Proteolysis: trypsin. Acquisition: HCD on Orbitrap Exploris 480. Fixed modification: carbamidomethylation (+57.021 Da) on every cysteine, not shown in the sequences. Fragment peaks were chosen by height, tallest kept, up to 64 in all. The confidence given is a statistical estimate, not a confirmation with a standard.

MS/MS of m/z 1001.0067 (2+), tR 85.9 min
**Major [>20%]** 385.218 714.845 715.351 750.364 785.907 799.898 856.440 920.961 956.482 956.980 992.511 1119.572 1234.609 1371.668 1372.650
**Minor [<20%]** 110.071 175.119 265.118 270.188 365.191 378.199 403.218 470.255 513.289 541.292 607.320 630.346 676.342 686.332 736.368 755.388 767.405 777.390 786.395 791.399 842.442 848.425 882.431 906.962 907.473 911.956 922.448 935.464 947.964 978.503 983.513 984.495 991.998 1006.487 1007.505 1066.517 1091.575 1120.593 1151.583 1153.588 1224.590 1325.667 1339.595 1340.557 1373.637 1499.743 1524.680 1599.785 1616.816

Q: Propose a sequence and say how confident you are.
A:
- RIDQYTASALDHGAVLEAA (confidence 0.99)

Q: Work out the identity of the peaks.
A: 110.071 -> imm H, 265.118 -> internal YT, 270.188 -> b2, 365.191 -> internal HGAV, 385.218 -> b3, 403.218 -> y4, 630.346 -> y7, 676.342 -> b5, 686.332 -> b12^2, 714.845 -> b13^2, 715.351 -> b13^2+i, 750.364 -> b14^2, 767.405 -> y8, 777.390 -> b6, 799.898 -> b15^2, 848.425 -> b7, 856.440 -> b16^2, 882.431 -> y9, 911.956 -> b17-H2O^2, 920.961 -> b17^2, 935.464 -> b8, 947.964 -> b18-NH3^2, 956.482 -> b18^2, 956.980 -> b18^2+i, 978.503 -> a9, 991.998 -> p-H2O^2, 1006.487 -> b9, 1119.572 -> b10, 1153.588 -> y12, 1234.609 -> b11, 1325.667 -> y14, 1371.668 -> b12

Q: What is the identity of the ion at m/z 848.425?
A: The annotation at m/z 848.425 is b7, which stands for the first 7 residues (RIDQYTA), charge 1+.

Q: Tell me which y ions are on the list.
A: y4, y7, y8, y9, y12 and y14.